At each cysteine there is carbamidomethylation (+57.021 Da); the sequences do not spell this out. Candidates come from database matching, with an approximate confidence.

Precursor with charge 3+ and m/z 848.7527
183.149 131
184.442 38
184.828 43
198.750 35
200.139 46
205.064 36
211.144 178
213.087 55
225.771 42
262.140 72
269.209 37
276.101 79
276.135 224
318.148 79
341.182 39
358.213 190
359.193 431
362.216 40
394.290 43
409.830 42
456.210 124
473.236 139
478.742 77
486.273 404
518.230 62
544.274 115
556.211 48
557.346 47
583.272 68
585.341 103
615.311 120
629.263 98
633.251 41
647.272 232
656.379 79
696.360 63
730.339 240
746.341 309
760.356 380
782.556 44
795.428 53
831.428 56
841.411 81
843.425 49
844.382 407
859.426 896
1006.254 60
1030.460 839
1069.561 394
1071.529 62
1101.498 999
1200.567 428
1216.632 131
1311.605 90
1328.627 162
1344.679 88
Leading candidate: IGM[Oxidation]AEEIVPLFQVAWNDAANPDK (confidence 0.99)
PTMs: oxidation on M3
Chemical formula: C114H174N28O36S
Calculated mass: 2543.2366 Da
Bond coverage: 17 of 22
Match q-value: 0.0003
Protein's organism: Saccharomyces cerevisiae
Neutral mass: 2543.236 Da
Order taken from the database: I1-M3, A4-E5, P9-L10, D22-K23
Peaks accounted for:
183.149	internal-PL-CO
205.064	internal-GM[Oxidation]
211.144	internal-PL
213.087	internal-PD
262.140	y2
276.101	internal-GM[Oxidation]A
276.135	internal-FQ
318.148	b3
341.182	y3-H2O
358.213	internal-PLF
359.193	y3
456.210	y4-NH3
473.236	y4
486.273	internal-PLFQ
518.230	b5
544.274	y5
583.272	b6-CH4SO
585.341	internal-PLFQV
615.311	y6
629.263	b6-H2O
647.272	b6
656.379	internal-PLFQVA
696.360	b7-CH4SO
730.339	y7
760.356	b7
795.428	b8-CH4SO
831.428	a8
841.411	b8-H2O
843.425	y15++
844.382	y8
859.426	b8
1030.460	y9
1069.561	b10
1101.498	y10
1200.567	y11
1216.632	b11
1311.605	y12-NH3
1328.627	y12
1344.679	b12

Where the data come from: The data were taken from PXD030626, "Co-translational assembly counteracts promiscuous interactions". The specimen is from Saccharomyces cerevisiae. Sample details: material: affinity pull-down eluate. Proteolytic enzyme: trypsin. Measured on Orbitrap Fusion Lumos. Fragment m/z values are singly charged equivalents where a charge could be assigned, and as recorded otherwise.